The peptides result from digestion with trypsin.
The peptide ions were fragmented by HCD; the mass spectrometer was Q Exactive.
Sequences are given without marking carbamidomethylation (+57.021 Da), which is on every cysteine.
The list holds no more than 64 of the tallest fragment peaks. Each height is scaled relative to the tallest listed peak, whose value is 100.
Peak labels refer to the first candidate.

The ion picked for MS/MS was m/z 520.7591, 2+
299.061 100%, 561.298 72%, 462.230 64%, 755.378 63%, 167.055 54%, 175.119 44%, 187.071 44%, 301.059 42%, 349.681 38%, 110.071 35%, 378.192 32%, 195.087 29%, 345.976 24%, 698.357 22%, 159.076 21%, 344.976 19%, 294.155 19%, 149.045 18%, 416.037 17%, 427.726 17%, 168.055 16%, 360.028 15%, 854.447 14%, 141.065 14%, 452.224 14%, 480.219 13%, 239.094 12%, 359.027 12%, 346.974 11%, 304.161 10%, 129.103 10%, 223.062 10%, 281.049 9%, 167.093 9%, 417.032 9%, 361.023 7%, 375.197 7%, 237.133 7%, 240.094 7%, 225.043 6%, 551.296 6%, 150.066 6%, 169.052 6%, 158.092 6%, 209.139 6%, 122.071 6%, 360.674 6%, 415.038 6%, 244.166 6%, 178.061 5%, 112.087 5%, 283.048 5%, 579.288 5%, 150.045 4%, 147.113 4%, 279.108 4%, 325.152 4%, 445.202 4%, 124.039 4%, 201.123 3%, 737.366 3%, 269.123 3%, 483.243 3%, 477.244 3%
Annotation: 175.12 -> y1 +R, 304.16 -> y2 +E, 375.20 -> y3 +A, 462.23 -> y4 +S, 561.30 -> y5 +V, 698.36 -> y6 +H, 349.68 -> y6^2, 755.38 -> y7 +G, 378.19 -> y7^2, 854.45 -> y8 +V, 427.73 -> y8^2, 187.07 -> b2 +GE, 480.22 -> b5 +VGH, 579.29 -> b6 +V, 158.09 -> y1-NH3, 445.20 -> y4-NH3, 483.24 -> y9-H2O^2, 325.15 -> b4-H2O, 159.08 -> a2, 452.22 -> a5, 551.30 -> a6, 167.09 -> int. GH-CO, 195.09 -> int. GH, 209.14 -> int. HV-CO, 237.13 -> int. HV, 294.16 -> int. VGH, 110.07 -> H immonium, 112.09 -> R-NH3 immonium
Candidate sequences:
  GEVGHVSAER - near certain
Modified residues: none; Precursor mass error: -1.0 ppm; Backbone bonds with an ion: 8 of 9; Precursor neutral mass: 1039.504 Da; Order not fixed by the main ion series: G1-E2